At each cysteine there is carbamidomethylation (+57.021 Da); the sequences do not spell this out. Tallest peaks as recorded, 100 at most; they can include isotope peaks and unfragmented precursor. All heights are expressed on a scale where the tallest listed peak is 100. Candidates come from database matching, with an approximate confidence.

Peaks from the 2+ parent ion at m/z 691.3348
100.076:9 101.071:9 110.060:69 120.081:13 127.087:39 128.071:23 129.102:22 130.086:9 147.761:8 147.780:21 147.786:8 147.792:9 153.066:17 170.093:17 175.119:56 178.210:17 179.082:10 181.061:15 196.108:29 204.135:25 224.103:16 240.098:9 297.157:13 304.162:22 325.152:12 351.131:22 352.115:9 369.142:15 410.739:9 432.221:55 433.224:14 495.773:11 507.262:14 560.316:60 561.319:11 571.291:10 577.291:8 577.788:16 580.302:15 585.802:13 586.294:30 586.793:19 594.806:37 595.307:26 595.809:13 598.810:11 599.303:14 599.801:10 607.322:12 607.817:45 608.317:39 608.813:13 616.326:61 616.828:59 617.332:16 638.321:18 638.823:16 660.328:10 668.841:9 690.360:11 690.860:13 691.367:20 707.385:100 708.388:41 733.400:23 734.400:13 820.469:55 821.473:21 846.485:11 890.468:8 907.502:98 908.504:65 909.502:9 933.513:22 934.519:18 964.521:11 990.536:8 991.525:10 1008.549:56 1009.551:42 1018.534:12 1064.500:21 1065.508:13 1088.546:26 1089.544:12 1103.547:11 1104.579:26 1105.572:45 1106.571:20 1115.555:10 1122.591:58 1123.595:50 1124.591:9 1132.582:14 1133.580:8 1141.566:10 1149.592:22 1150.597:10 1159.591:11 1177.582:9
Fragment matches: nothing assigned
Proposed sequence: unidentified

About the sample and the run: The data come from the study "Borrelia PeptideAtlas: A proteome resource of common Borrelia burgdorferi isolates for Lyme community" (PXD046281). The origin of the sample is Borreliella burgdorferi. Sample conditions: run type: fraction series; strain: B31-5A4; extract: total proteome, high pH reversed-phase fractionation; fraction: fraction 13.